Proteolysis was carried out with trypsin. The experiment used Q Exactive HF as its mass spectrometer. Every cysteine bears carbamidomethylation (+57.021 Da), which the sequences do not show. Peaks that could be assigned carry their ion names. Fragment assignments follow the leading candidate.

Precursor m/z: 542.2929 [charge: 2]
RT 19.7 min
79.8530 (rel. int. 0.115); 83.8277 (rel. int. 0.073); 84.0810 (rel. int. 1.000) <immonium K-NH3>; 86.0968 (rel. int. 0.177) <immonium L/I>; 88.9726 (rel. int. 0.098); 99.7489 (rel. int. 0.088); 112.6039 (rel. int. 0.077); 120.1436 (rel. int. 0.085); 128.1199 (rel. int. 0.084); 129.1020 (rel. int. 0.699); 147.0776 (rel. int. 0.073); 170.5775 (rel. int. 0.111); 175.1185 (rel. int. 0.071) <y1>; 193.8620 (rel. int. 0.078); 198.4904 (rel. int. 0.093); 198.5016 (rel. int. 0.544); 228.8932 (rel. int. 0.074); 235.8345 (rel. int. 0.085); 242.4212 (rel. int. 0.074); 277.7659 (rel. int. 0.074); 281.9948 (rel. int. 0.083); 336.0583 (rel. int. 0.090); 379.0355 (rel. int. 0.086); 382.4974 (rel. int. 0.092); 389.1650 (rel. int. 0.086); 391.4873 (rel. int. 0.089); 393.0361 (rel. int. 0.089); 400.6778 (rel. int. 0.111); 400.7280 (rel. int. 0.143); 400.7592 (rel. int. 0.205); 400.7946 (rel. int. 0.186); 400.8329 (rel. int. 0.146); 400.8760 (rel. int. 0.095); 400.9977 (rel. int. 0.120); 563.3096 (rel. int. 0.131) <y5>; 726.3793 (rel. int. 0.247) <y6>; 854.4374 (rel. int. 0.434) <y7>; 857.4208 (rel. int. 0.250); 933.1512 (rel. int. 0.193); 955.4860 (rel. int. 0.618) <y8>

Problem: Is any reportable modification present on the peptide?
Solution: No, nothing to report.

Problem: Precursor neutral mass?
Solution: Using (m/z − 1.00728) × 2, the mass is 1082.571 Da.

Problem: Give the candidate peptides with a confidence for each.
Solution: KTQYSTISR (0.99)

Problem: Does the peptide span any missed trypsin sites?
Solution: 1, located after K1.

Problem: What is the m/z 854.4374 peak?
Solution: The ion at m/z 854.4374 is y7, corresponding to the last 7 residues (QYSTISR), charge 1+.

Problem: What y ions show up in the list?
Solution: y1, y5, y6, y7 and y8.

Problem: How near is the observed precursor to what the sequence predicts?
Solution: By calculation the m/z is 542.2933, which means an error of -0.7 ppm.